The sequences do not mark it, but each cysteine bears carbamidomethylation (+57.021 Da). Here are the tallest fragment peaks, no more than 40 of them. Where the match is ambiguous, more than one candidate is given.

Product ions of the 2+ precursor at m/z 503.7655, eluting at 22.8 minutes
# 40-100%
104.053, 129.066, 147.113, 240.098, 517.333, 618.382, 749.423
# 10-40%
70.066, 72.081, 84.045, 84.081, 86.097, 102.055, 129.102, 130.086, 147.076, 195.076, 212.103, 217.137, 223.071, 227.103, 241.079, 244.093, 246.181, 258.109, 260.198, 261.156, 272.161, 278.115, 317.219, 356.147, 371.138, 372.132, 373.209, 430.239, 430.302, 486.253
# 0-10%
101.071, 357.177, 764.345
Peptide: EQMTSLAVK
P(correct): 99%
Competing matches: n/a
Modified residues: none | Calculated monoisotopic mass: 1005.5165 Da | Precursor error: -0.0 ppm | Explained intensity: 70% | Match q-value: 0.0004 | Source protein: Pyruvate carboxylase (PSYICH_LOCUS11609, A0A9P0CYZ9) | Precursor neutral mass: 1005.516 Da
Assigned peaks: 72.081 (V immonium) | 84.045 (E-H2O immonium) | 84.081 (K-NH3 immonium) | 86.097 (L/I immonium) | 101.071 (Q immonium) | 102.055 (a1) | 104.053 (M immonium) | 129.102 (y1-H2O) | 130.086 (y1-NH3) | 147.113 (y1) | 240.098 (b2-H2O) | 241.079 (b2-NH3) | 246.181 (y2) | 258.109 (b2) | 272.161 (internal-SLA) | 317.219 (y3) | 371.138 (b3-H2O) | 373.209 (internal-TSLA) | 430.239 (y8-H2O(2+)) | 430.302 (y4) | 517.333 (y5) | 618.382 (y6) | 749.423 (y7)

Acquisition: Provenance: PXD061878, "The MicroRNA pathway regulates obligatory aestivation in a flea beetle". Species: Psylliodes chrysocephalus. Sample details: material: whole body, adult females (pool of 4). Proteins were subjected to digestion with trypsin. Instrument and fragmentation method: Q Exactive, HCD.